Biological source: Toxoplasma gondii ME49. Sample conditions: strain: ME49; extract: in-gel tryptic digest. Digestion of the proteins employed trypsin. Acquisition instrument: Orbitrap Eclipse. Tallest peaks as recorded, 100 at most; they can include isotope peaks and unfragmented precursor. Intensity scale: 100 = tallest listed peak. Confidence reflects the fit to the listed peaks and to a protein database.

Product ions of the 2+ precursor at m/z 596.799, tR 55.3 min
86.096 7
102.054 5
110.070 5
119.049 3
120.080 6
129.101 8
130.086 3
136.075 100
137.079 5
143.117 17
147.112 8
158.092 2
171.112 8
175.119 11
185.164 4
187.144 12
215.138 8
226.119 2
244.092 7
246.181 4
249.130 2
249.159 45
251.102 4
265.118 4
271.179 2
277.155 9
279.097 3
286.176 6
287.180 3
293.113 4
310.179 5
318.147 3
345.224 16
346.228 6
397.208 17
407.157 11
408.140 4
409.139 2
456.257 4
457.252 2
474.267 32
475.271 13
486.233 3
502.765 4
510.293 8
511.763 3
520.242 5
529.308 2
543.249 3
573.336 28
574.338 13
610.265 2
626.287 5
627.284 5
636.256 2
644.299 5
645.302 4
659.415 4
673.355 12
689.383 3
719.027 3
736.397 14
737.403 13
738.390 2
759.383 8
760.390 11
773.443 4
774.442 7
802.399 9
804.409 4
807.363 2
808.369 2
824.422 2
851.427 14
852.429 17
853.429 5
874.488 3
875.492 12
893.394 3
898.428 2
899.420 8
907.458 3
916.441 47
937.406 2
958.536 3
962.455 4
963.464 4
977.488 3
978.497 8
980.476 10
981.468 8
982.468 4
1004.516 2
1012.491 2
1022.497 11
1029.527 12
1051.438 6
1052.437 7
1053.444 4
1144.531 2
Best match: YLNEYISYK
Match probability: 0.99
Mods: none
Elemental formula: C57H81N11O17
Bond coverage: 8 of 8
Source protein: Vacuolar transporter chaperone complex subunit 2 (vtc2, A0A125YS36)
Peaks accounted for:
| m/z | ion |
|---|---|
| 136.075 | imm Y |
| 916.441 | y7 |
| 249.159 | a2 |
| 397.208 | y3 |
| 1029.527 | y8 |
| 673.355 | y5 |
| 407.157 | internal-NEY |
| 277.155 | b2 |
| 802.399 | y6 |
| 129.101 | y1-H2O |
| 147.112 | y1 |
| 899.420 | y7-NH3 |
| 510.293 | y4 |
| 86.096 | imm L/I |
| 310.179 | y2 |
| 137.079 | imm Y 13C |
| 520.242 | b4 |
| 102.054 | imm E |
| 130.086 | y1-NH3 |
| 898.428 | y7-H2O |
| 1012.491 | y8-NH3 |